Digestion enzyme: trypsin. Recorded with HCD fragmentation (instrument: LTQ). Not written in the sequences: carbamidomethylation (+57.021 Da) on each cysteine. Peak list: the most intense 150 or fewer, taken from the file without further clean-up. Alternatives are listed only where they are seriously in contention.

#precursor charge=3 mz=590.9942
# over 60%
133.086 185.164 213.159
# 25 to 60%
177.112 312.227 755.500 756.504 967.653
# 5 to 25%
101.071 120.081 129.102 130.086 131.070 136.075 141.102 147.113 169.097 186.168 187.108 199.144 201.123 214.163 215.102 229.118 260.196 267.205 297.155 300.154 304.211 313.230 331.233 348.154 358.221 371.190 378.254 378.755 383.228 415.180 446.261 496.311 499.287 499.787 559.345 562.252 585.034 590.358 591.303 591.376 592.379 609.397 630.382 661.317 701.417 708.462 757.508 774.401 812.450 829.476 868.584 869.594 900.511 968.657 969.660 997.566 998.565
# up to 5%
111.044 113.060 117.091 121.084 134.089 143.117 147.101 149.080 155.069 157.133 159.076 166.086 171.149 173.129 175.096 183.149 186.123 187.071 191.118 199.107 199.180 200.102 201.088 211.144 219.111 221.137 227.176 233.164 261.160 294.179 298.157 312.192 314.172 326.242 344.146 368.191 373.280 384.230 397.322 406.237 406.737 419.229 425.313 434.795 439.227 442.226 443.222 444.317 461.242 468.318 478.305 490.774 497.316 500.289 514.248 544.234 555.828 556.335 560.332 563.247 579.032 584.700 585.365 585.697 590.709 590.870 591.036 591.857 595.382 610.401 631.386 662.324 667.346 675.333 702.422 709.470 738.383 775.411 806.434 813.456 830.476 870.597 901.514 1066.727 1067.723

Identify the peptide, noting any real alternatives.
{"VDVEAFLPAQAAIDAIK": "99%"}

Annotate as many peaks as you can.
147.113 = y1, 260.196 = y2, 331.233 = y3, 446.261 = y4, 559.345 = y5, 630.382 = y6, 701.417 = y7, 829.476 = y8, 900.511 = y9, 997.566 = y10, 499.287 = y10++, 555.828 = y11++, 215.102 = b2, 314.172 = b3, 514.248 = b5, 661.317 = b6, 774.401 = b7, 129.102 = y1-H2O, 130.086 = y1-NH3, 812.450 = y8-NH3, 406.237 = y8-H2O++, 490.774 = y10-NH3++, 187.108 = a2, 101.071 = immonium Q, 120.081 = immonium F, 121.084 = immonium F iso1, 406.737 = y8-H2O++ iso1, 499.787 = y10++ iso1, 500.289 = y10++ iso2, 631.386 = y6 iso1, 662.324 = b6 iso1, 702.422 = y7 iso1, 775.411 = b7 iso1, 813.456 = y8-NH3 iso1, 830.476 = y8 iso1, 901.514 = y9 iso1, 998.565 = y10 iso1

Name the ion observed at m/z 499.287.
Peak m/z 499.287 -> y10++: the last 10 residues (PAQAAIDAIK), charge 2+.

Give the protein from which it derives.
Soluble inorganic pyrophosphatase 2 (PPA2, P21216), residues 186 to 202.

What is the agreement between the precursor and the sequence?
The expected m/z is 590.9927, making the error +2.5 ppm.